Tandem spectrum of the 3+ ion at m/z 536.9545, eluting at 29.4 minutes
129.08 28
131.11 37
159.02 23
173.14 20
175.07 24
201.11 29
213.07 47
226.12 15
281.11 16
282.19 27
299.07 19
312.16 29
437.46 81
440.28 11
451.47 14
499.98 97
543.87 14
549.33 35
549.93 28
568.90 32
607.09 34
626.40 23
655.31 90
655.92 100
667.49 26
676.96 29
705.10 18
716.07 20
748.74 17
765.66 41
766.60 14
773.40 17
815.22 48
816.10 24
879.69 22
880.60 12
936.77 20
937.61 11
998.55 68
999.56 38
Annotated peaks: 175.07: y1; 773.40: y6; 451.47: y7++; 998.55: y8; 499.98: y8++; 549.33: y9++; 607.09: y10++; 655.31: y11++; 437.46: y11+++; 705.10: y12++; 748.74: y13++; 201.11: b2; 626.40: y5-H2O; 282.19: b3-H2O; 173.14: a2; 999.56: y8 13C
Sequence: LSVPDVPKEHFGQR (99%)
Mods: none | Formula: C72H113N21O21 | Explained intensity: 49% | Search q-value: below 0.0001 | Source protein: Dedicator of cytokinesis protein 7 (Dock7, Q8R1A4) | Observed mass: 1607.842 Da

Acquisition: Organism: Mus musculus. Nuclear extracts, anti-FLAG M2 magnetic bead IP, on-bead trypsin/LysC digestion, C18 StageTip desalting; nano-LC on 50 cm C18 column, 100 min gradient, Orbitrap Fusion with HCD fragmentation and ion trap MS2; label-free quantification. Sample details: strain: TX1072 female embryonic stem cell line or derived clone; material: embryonic stem cell nuclear extract; extract: anti-FLAG immunoprecipitation, on-bead digest. Proteins were subjected to digestion with trypsin. Measured on Orbitrap Fusion (HCD). Low-resolution MS/MS; allow 0.5 m/z on fragment masses.